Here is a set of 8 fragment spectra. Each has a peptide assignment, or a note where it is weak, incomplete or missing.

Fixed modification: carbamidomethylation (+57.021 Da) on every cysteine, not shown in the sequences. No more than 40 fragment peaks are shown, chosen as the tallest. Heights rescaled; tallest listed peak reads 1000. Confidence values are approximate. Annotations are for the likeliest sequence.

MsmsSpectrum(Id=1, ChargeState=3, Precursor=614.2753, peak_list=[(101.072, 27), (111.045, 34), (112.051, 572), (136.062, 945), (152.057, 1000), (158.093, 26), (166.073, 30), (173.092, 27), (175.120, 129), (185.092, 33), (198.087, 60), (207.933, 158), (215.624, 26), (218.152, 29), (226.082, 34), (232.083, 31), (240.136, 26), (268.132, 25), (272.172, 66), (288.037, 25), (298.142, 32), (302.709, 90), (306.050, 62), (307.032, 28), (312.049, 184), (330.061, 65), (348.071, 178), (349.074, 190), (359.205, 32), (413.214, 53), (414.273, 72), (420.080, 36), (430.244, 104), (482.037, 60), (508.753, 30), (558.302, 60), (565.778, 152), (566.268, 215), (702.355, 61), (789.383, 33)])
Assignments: y1 +R at 175.12 | y4 +PAS at 430.24 | y4 2+ at 215.62 | y6 +GA at 558.30 | y8 +SG at 702.36 | y9 +S at 789.38 | b2 +TA at 173.09 | y1-NH3 at 158.09 | y4-NH3 at 413.21 | immonium Q at 101.07
ID: TASQT(ph)PTPSTSSGGAPASR
Match confidence: 40%
Other contenders: TASQTPT(ph)PSTSSGGAPASR (25%); TAS(ph)QTPTPSTSSGGAPASR (10%); TASQTPTPS(ph)TSSGGAPASR (5%)
Observed mass: 1839.804 Da

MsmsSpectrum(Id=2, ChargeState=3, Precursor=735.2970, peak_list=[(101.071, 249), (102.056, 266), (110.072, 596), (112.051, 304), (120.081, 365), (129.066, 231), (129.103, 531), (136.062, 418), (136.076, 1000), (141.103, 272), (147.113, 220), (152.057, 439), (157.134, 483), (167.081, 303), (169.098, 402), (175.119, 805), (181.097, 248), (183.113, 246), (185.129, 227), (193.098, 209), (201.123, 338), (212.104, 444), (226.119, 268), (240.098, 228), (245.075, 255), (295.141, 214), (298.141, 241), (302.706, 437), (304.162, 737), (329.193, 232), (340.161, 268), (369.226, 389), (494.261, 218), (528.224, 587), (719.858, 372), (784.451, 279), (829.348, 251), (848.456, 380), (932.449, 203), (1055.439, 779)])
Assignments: y1 +R at 175.12 | y2 +E at 304.16 | y7 at 829.35 | y9 +PE at 1055.44 | y9 2+ at 528.22 | immonium E at 102.06 | immonium H at 110.07
ID: S(ph)STAS(ph)SLELIPESHEGDER
Match confidence: 10%
Other contenders: SS(ph)TAS(ph)SLELIPESHEGDER (10%); S(ph)STASS(ph)LELIPESHEGDER (5%); SSTAS(ph)S(ph)LELIPESHEGDER (5%)
Observed mass: 2202.869 Da

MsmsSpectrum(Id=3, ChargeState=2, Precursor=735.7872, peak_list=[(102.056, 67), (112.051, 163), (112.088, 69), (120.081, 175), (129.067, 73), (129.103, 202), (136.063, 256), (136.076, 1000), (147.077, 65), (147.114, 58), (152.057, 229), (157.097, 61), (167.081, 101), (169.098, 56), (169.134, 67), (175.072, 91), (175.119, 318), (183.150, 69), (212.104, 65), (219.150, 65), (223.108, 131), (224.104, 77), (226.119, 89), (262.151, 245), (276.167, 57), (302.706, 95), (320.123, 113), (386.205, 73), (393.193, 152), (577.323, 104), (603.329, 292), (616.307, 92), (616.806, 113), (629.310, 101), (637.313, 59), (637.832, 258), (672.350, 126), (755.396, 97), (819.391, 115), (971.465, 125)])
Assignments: y1 +R at 175.12 | y2 +S at 262.15 | y3 +M at 393.19 | y5 +PL at 603.33 | b2 +SS at 175.07 | y6-H3PO4 at 672.35 | y7-H3PO4 at 819.39 | b3-H2O at 320.12 | a2 at 147.08 | immonium E at 102.06 | immonium R-NH3 at 112.09 | immonium Y at 136.08
ID: SSYSEM(ox)S(ph)PLMSR
Match confidence: 99%
Bond coverage: 5 of 11 | Observed mass: 1469.560 Da

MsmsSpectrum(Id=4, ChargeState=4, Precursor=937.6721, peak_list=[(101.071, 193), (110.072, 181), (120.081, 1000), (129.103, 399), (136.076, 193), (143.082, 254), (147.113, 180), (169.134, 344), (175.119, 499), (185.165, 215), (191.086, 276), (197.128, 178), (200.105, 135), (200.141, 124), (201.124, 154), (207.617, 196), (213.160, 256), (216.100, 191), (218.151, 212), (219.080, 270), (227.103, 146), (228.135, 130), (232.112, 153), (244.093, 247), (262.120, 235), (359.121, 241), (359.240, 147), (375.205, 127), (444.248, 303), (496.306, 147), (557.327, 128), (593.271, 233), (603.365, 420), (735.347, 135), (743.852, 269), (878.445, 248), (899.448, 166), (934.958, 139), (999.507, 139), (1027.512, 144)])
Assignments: y1 +R at 175.12 | y3 +AL at 359.24 | y4 +H at 496.31 | y8 at 899.45 | y10 +GA at 1027.51 | y14 2+ at 743.85 | b2 +SM at 219.08 | b5 +FNL at 593.27 | y14-NH3 2+ at 735.35 | a2 at 191.09 | GAS internal at 216.10 | FNL internal at 375.21 | immonium Q at 101.07 | immonium H at 110.07 | immonium F at 120.08
ID: SMFNLLCVSETAQS(ph)PVTGASTPM(ox)SQGASANMHALR
Match confidence: 30%
Other contenders: SMFNLLCVS(ph)ETAQSPVTGASTPM(ox)SQGASANMHALR (5%); SMFNLLCVSETAQSPVTGAST(ph)PM(ox)SQGASANMHALR (5%)
Observed mass: 3746.659 Da

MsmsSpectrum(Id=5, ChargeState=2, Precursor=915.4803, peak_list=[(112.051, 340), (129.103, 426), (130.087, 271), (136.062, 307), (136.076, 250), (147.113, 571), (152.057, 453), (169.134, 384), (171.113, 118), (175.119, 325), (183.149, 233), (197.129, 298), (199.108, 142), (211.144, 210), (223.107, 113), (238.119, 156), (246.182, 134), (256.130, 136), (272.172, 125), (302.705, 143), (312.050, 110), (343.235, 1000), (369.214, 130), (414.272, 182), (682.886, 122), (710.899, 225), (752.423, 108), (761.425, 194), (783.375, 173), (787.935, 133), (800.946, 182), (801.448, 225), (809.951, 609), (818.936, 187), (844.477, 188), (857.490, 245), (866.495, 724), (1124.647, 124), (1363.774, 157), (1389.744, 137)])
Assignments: y1 +K at 147.11 | y2 +V at 246.18 | y3 +P at 343.24 | y4 +A at 414.27 | b2 +IP at 211.14 | b4 +TG at 369.21 | y1-H2O at 129.10 | y1-NH3 at 130.09 | y11-H3PO4 at 1124.65 | y14-H3PO4 at 1363.77 | y15-H3PO4 2+ at 710.90 | y16-H3PO4 2+ at 761.43 | y17-H3PO4 2+ at 809.95 | b15-H3PO4 at 1389.74 | a2 at 183.15 | prec-H3PO4 2+ at 866.50 | PV-CO internal at 169.13 | PT-CO internal at 171.11 | PV internal at 197.13 | PT internal at 199.11 | PTG-H2O internal at 238.12 | PTG internal at 256.13
ID: IPTGPAATS(ph)RPVSTAPVK
Match confidence: 35%
Other contenders: IPTGPAATSRPVS(ph)TAPVK (25%); IPTGPAAT(ph)SRPVSTAPVK (20%); IPTGPAATSRPVST(ph)APVK (15%)
Observed mass: 1828.946 Da

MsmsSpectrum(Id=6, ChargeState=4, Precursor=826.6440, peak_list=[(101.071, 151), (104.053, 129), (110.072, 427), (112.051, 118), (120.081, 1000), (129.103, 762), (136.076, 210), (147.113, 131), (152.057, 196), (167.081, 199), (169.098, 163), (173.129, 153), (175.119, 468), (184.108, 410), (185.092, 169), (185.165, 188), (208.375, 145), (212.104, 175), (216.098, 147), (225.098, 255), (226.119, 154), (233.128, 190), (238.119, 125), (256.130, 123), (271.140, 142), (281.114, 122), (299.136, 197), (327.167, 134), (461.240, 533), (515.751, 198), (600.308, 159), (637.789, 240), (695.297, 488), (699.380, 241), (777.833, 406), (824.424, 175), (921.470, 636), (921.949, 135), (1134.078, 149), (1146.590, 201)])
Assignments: y1 +R at 175.12 | y7 at 824.42 | y8 +P at 921.47 | y8 2+ at 461.24 | y10 +PQ at 1146.59 | b2 +NP at 212.10 | y20-H3PO4 2+ at 1134.08 | a2 at 184.11 | PSA-H2O internal at 238.12 | PSA internal at 256.13 | AAQ internal at 271.14 | PSAA internal at 327.17 | immonium Q at 101.07 | immonium M at 104.05 | immonium H at 110.07 | immonium Y at 136.08
ID: NPPSAAQAAMPSLKPYHTQS(ph)PQPPHMNVAR
Match confidence: 45%
Other contenders: NPPSAAQAAMPS(ph)LKPYHTQSPQPPHMNVAR (10%)
Observed mass: 3302.547 Da

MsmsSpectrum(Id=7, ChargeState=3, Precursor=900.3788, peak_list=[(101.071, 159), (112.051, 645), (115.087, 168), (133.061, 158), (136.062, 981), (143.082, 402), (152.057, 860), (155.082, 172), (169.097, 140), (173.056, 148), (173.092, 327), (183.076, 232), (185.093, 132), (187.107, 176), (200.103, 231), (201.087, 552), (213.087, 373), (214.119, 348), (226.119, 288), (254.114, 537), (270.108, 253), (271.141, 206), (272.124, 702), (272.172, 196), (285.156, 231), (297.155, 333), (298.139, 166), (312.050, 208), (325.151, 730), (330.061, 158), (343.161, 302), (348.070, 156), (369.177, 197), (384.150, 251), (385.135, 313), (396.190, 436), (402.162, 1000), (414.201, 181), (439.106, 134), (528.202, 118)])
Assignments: y1 +N at 133.06 | y4 +PDG at 402.16 | b2 +EA at 201.09 | b3 +A at 272.12 | b4 +A at 343.16 | b5 +A at 414.20 | y2-NH3 at 173.06 | y4-H2O at 384.15 | y4-NH3 at 385.14 | y6-H3PO4 at 528.20 | b2-H2O at 183.08 | b3-H2O at 254.11 | b4-H2O at 325.15 | b5-H2O at 396.19 | a2 at 173.09 | AA-CO internal at 115.09 | AA internal at 143.08 | PD-CO internal at 185.09 | AQ internal at 200.10 | PD internal at 213.09 | AAA internal at 214.12 | PDG internal at 270.11 | AAQ internal at 271.14 | ING internal at 285.16 | immonium Q at 101.07
ID: EAAAAAQAGTPTTSHSHQEINGS(ph)PDGN
Match confidence: 50%
Other contenders: EAAAAAQAGT(ph)PTTSHSHQEINGSPDGN (15%); EAAAAAQAGTPTTSHS(ph)HQEINGSPDGN (10%); EAAAAAQAGTPTTS(ph)HSHQEINGSPDGN (10%)
Observed mass: 2698.115 Da

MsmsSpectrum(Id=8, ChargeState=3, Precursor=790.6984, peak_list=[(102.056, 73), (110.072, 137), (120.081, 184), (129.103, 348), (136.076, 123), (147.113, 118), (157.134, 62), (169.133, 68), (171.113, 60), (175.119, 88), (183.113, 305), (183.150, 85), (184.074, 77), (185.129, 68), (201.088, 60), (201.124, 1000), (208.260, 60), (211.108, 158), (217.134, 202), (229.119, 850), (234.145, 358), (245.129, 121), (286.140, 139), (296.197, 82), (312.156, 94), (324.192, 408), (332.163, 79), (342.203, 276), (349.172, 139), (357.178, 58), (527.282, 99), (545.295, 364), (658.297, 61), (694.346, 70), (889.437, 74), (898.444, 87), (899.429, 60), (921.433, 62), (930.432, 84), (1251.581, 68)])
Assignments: y1 +K at 147.11 | y2 +S at 234.15 | y3 +D at 349.17 | y5 +PV at 545.30 | b2 +EV at 229.12 | b3 +L at 342.20 | y1-H2O at 129.10 | y5-H2O at 527.28 | y17-H3PO4 2+ at 930.43 | b2-H2O at 211.11 | b3-H2O at 324.19 | a1 at 102.06 | a2 at 201.12 | LA-CO internal at 157.13 | LA internal at 185.13 | PF-CO internal at 217.13 | PF internal at 245.13 | PVD internal at 312.16 | PFS internal at 332.16 | immonium H at 110.07 | immonium F at 120.08
ID: EVLAPFSM(ox)SHTNGRTT(ph)PVDSK
Match confidence: 45%
Other contenders: EVLAPFSM(ox)S(ph)HTNGRTTPVDSK (10%); EVLAPFSM(ox)SHTNGRT(ph)TPVDSK (10%); EVLAPFS(ph)M(ox)SHTNGRTTPVDSK (10%)
Observed mass: 2369.073 Da

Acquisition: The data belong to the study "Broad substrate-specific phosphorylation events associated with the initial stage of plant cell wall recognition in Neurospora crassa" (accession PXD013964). Origin (species): Neurospora crassa. Protease used: trypsin. Instrument used: Q Exactive.